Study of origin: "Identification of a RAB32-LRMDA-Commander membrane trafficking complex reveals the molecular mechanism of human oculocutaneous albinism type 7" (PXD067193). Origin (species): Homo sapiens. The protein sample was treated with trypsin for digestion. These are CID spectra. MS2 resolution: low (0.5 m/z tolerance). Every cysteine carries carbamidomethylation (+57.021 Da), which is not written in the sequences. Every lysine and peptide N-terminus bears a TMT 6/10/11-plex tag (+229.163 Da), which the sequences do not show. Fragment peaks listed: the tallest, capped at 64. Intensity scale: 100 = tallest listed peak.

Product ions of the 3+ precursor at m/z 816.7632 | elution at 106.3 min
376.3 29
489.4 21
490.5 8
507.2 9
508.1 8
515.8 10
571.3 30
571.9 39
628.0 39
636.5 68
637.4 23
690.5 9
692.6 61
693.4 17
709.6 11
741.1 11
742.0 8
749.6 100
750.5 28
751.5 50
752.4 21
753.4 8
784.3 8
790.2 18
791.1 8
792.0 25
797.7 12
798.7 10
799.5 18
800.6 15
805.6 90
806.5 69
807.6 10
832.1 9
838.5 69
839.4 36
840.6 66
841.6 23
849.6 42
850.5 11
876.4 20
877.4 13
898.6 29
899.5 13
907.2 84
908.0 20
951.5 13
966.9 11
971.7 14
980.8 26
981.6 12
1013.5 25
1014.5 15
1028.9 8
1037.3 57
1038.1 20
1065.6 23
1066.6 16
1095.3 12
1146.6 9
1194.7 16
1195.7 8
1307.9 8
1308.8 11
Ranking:
  SMQNWHQLENLSN(deam)FIK: firm, 98%
PTMs: deamidation on N13
Formula: C104[13C]8H172N26[15N]2O31S
Monoisotopic mass: 2447.2673 Da
Error: +0.2 ppm
Backbone bonds with an ion: 12 of 15
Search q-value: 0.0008
Protein: Calponin-2 (CNN2, Q99439)
Protein positions: 78-93
Organism: Homo sapiens
Precursor neutral mass: 2447.268 Da
Stretches of unproven order: S1-N4
Peak labels:
376.3 y1
489.4 y2
636.5 y3
751.5 y4
838.5 y5
951.5 y6
1065.6 y7
1194.7 y8
1307.9 y9
690.5 b4
876.4 b5
1013.5 b6
507.2 b6^2
571.3 b7^2
628.0 b8^2
692.6 b9^2
749.6 b10^2
805.6 b11^2
849.6 b12^2
907.2 b13^2
980.8 b14^2
1037.3 b15^2
840.6 b12-H2O^2
971.7 b14-H2O^2
490.5 y2 iso1
637.4 y3 iso1
752.4 y4 iso1
839.4 y5 iso1
877.4 b5 iso1
1014.5 b6 iso1
1195.7 y8 iso1